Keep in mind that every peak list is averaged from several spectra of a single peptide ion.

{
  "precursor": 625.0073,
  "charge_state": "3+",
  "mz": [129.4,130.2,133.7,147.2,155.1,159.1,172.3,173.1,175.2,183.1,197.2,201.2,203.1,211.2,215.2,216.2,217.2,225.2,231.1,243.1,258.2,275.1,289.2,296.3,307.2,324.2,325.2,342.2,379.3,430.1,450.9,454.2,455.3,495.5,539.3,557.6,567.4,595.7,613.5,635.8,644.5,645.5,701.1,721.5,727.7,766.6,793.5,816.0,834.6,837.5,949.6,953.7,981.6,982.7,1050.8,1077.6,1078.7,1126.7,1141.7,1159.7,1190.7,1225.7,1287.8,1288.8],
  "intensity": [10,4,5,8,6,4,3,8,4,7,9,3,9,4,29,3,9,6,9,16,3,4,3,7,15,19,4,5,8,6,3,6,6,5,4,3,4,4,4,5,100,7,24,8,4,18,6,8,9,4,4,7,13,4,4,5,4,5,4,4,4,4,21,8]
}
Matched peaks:
147.2 y1
307.2 y2
454.2 y3
567.4 y4
793.5 y6
949.6 y7
1077.6 y8
539.3 y8++
1190.7 y9
1287.8 y10
644.5 y10++
701.1 y11++
766.6 y12++
816.0 y13++
243.1 b2
342.2 b3
289.2 y2-H2O
225.2 b2-H2O
324.2 b3-H2O
1159.7 b10-H2O
215.2 a2
1288.8 y10 iso1
Assignment: ELVMLPLQRPELFC[Carbamidomethyl]K
Confidence: 99%
Calculated mass: 1872.0001 Da
Share of listed intensity explained: 57%
Cleavages seen: 12 of 14
Stretches of unproven order: E1-L2, P10-E11

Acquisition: Derived from Zea mays. Fragmentation: HCD. Fragments were measured at unit resolution, so match them within 0.5 m/z.